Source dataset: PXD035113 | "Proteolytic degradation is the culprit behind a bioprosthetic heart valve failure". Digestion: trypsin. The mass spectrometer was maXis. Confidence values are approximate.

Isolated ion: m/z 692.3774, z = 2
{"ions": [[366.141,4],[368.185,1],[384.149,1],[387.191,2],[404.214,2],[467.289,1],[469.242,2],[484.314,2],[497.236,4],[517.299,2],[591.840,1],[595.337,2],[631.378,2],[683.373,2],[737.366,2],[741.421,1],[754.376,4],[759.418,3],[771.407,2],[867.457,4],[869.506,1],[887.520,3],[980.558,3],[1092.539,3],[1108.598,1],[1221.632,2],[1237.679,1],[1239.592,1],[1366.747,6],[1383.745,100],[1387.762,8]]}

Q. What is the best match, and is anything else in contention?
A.
1) [Gln->pyro-Glu]-QGASGIKEIIQEK - 0.99

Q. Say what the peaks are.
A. {"404.214": "y3 +QEK", "517.299": "y4 +I", "759.418": "y6 +EI", "887.520": "y7 +K", "384.149": "b5", "497.236": "b6 +I", "754.376": "b8 +KE", "867.457": "b9 +I", "1108.598": "b11 +IQ", "387.191": "y3-NH3", "741.421": "y6-H2O", "869.506": "y7-H2O", "366.141": "b5-H2O", "469.242": "a6", "683.373": "precursor-H2O 2+", "1383.745": "precursor", "484.314": "int. IKEI"}

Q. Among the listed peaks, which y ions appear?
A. y3, y4, y6 and y7.

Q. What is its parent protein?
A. Vitamin K-dependent protein S (PROS1, P07225), residues 458 to 470.